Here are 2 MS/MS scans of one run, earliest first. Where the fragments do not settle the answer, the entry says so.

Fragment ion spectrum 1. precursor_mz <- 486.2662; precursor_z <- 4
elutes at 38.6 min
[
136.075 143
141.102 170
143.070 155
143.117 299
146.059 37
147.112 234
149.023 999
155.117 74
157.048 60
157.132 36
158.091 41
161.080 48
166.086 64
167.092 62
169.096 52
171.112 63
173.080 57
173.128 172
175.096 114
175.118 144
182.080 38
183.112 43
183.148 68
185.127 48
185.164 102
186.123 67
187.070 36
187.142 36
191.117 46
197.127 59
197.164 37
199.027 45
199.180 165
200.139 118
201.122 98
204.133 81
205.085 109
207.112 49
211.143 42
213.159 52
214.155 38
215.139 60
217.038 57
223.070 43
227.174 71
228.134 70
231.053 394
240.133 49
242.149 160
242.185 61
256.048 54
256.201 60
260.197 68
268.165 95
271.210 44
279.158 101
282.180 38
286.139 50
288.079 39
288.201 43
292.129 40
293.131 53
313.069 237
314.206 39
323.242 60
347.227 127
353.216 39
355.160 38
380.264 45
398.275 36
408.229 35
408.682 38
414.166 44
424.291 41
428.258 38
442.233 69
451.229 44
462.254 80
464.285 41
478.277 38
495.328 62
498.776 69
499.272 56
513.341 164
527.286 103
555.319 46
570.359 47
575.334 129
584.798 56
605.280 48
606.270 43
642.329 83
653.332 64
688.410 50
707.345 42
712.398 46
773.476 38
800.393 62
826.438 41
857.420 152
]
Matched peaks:
147.112,y1
260.197,y2
347.227,y3
462.254,y4
575.334,y5
712.398,y6
826.438,y7
498.776,y9++
186.123,b1
398.275,b3
570.359,b5
242.185,y2-H2O
268.165,b2-NH3
380.264,b3-H2O
First choice: [Carbamidomethyl]-KVITAFNDGLNHLDSLK
Probability: 50%
Close rivals: KVITAFNDGLNH[Carbamidomethyl]LDSLK (10%)
These differ only in where the modification sits.

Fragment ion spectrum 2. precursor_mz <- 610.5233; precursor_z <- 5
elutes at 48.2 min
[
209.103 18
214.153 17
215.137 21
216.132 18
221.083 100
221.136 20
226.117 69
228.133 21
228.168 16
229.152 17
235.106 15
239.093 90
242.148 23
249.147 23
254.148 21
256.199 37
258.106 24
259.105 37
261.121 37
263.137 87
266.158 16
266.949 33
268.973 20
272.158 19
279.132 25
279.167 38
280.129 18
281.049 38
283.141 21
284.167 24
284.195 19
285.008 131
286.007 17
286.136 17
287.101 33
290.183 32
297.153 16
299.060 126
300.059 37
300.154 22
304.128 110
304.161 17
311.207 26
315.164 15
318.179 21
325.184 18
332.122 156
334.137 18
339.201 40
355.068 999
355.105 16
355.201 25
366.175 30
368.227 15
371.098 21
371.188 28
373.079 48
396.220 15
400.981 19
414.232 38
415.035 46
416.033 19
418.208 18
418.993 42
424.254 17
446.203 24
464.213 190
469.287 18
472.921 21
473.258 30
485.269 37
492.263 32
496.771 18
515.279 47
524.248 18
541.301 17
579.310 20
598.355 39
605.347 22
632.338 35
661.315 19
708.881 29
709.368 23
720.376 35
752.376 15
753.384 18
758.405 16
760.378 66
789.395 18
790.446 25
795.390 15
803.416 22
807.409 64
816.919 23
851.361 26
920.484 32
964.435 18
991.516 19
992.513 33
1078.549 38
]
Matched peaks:
284.167,y2
355.201,y3
492.263,y4
605.347,y5
720.376,y6
807.409,y7
920.484,y8
991.516,y9
1078.549,y10
708.881,y14++
472.921,y14+++
228.168,b2
414.232,b4
485.269,b5
598.355,b6
760.378,b15++
816.919,b16++
266.158,y2-H2O
789.395,y7-H2O
396.220,b4-H2O
473.258,y14+++ M+1
First choice: KVADALANAAGH[Carbamidomethyl]LDDLPGALSALSDLHAHK
Probability: 30%

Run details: Runs compare knockout and wild-type samples across two acquisition batches. The later batch pairs liver and lung samples from individual knockout and wild-type animals; the earlier batch splits samples into H and L groups. Proteolysis: trypsin. Peptide fragmentation: HCD.